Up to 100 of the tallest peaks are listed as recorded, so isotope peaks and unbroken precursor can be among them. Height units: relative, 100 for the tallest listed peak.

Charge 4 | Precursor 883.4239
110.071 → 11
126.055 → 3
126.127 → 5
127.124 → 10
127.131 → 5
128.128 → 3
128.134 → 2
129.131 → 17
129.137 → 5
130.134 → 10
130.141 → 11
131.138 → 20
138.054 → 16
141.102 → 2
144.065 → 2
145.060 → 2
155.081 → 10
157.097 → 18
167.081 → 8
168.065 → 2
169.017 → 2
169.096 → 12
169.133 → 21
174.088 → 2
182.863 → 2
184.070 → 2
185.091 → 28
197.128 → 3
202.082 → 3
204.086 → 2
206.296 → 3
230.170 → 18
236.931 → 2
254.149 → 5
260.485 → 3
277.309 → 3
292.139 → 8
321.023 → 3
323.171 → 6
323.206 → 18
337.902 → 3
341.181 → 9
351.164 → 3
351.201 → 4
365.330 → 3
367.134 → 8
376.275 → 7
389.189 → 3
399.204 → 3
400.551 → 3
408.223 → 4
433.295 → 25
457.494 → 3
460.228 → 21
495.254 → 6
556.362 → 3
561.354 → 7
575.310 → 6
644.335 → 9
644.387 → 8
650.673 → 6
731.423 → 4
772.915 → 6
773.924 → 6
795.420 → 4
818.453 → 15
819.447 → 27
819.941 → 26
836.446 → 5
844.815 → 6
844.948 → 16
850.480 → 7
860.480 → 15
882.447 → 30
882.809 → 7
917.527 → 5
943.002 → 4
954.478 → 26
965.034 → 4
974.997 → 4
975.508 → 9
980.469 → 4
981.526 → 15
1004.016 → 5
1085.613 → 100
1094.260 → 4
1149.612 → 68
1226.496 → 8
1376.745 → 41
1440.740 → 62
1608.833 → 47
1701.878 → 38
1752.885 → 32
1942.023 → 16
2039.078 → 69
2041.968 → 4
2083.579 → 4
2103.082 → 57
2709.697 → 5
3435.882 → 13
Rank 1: [Acetyl]-AAPSPSGGGGSGGGSGSGTPGPVGSPAPGHPAVSSM[Oxidation]QGK[TMT6plex] (probable)
Modifications: acetylation on the N-terminus, oxidation on M36 and a TMT 6/10/11-plex tag on K39; Theoretical neutral mass: 3529.6695 Da; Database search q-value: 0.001; Observed mass: 3529.666 Da; Order taken from the database: A1-A2, P3-T19, P20-V23, G24-S25, P26-A27, P28-H30, P31-A32, V33-S34, S35-M36
Peak assignments: 110.07: Imm-H, 126.13: tag reporter, 127.12: tag reporter, 127.13: tag reporter, 128.13: tag reporter, 128.13: tag reporter, 129.13: tag reporter, 129.14: tag reporter, 130.13: tag reporter, 130.14: tag reporter, 131.14: tag reporter, 157.10: a2, 167.08: b2-H2O, 184.07: internal-SGG-H2O, 185.09: b2, 202.08: internal-SGG, 230.17: intact tag, 254.15: a3, 292.14: internal-PGH, 323.17: internal-PAPG, 341.18: internal-PVGS, 351.16: b4-H2O, 351.20: internal-PGPV, 376.28: y1, 389.19: internal-PGHP, 408.22: internal-PGPVG, 433.30: y2, 460.23: internal-PAPGH, 495.25: internal-PGPVGS, 561.35: y3, 575.31: y9(2+), 644.39: y4-CH4SO, 731.42: y5-CH4SO, 795.42: y5, 818.45: y6-CH4SO, 917.53: y7-CH4SO, 981.53: y7, 1085.61: y9-CH4SO, 1149.61: y9, 1376.75: y12-CH4SO, 1440.74: y12, 1608.83: y14, 1752.89: y16, 1942.02: y19-CH4SO, 2039.08: y20-CH4SO, 2103.08: y20

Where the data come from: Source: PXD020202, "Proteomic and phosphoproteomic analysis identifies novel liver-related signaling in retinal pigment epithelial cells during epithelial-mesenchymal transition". Taxon: Homo sapiens. Experimental condition: strain: hiPSC-derived retinal pigment epithelium (from IMR-90 fibroblast iPSCs); material: cells. The proteins were cleaved with trypsin. What were the spectra measured on? Q Exactive. Processing: isotope clusters collapsed and converted to charge 1; other peaks left as measured.